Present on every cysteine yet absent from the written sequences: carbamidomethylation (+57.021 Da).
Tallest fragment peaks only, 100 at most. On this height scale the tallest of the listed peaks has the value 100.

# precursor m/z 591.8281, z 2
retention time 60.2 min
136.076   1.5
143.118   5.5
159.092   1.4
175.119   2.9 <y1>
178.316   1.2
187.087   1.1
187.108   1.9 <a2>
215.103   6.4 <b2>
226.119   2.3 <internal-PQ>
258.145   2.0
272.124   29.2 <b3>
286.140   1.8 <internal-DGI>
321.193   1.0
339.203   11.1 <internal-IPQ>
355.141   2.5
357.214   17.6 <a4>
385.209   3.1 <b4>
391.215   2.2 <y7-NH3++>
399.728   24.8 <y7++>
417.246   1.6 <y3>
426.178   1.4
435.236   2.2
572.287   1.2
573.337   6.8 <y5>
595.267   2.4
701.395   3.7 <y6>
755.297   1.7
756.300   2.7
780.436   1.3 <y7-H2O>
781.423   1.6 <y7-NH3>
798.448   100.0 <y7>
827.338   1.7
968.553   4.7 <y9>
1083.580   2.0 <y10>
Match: VDGIPQGVLER
Est. probability: 0.99
Formula: C51H87N15O17
Theoretical neutral mass: 1181.6404 Da
Mass error: +1.0 ppm
Share of listed intensity explained: 88%
Backbone bonds with an ion: 8 of 10
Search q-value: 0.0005
Source protein: Beta-galactosidase (GLB1, P16278)
Position in protein: 447-457
Taxon: Homo sapiens
Precursor neutral mass: 1181.642 Da
Specificity: one end was not made by the enzyme
Residues whose order the peaks leave open: G7-V8, L9-E10

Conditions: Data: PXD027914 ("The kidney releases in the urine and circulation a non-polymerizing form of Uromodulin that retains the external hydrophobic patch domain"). This one is from Homo sapiens. Conditions of this sample: method: Orbitrap Fusion Lumos, trypsin digest, EThcD. Proteolytic enzyme: trypsin. How were the ions fragmented? By HCD.